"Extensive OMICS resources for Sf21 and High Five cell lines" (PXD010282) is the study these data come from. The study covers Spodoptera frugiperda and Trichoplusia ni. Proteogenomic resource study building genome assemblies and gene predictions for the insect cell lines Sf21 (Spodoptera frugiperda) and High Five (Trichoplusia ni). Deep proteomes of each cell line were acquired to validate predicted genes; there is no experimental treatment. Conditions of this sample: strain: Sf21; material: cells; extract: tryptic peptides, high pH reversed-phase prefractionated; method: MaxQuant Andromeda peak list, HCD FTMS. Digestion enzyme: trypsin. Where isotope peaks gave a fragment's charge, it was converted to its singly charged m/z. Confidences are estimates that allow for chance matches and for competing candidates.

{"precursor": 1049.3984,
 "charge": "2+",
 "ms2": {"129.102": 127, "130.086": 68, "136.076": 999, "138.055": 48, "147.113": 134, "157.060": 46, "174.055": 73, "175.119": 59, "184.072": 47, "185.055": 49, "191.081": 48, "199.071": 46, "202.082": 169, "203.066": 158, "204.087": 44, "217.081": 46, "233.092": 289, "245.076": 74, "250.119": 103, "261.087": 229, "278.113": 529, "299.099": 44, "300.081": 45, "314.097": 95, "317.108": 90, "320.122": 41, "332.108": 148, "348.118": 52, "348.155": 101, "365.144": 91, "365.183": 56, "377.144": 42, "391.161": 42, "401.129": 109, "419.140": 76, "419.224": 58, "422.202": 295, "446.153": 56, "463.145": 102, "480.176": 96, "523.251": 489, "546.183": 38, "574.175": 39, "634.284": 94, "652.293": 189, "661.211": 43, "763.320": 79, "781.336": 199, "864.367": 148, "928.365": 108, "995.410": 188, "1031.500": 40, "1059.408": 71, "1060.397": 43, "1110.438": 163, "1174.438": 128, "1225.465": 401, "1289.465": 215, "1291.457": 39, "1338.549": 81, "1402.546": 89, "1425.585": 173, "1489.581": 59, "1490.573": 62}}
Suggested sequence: YNSDESIDDMM[+15.9949]EETGW[+31.9898]K
Chance of being right: 75%
Also possible: YNSDESIDDM[+15.9949]MEETGW[+31.9898]K (confidence 15%)
These differ only in where the modification sits.
Neutral mass: 2096.782 Da
Marked peaks for the leading candidate:
  136.08 immonium Y
  278.11 b2
  523.25 y4
  1225.47 y10-CH4SO
  422.20 y3
  261.09 b2-NH3
  1289.47 y10
  781.34 y6
  652.29 y5
  995.41 y8-CH4SO
  1425.59 y12-CH4SO
  202.08 internal NS
  1110.44 y9-CH4SO
  203.07 internal SD
  864.37 y7-CH4SO
  332.11 internal SDE
  147.11 y1
  1174.44 y9
  129.10 y1-H2O
  928.37 y7
  250.12 a2
  463.15 b4-NH3
  348.16 y2-NH3
  480.18 b4
  314.10 internal SDE-H2O
  634.28 y5-H2O
  365.14 b3
  317.11 internal NSD
  1402.55 y11
  1338.55 y11-CH4SO
  763.32 y6-H2O
  419.14 internal SDES
  245.08 internal DE
  1059.41 y8
  130.09 y1-NH3
  1490.57 y12 13C
  1489.58 y12
  365.18 y2
  446.15 internal NSDE
  348.12 b3-NH3
  185.06 internal SD-H2O
  184.07 internal NS-H2O
  217.08 internal ES
  199.07 internal ES-H2O
  299.10 internal NSD-H2O
  1060.40 y8 13C
  377.14 internal TGW[+31.9898]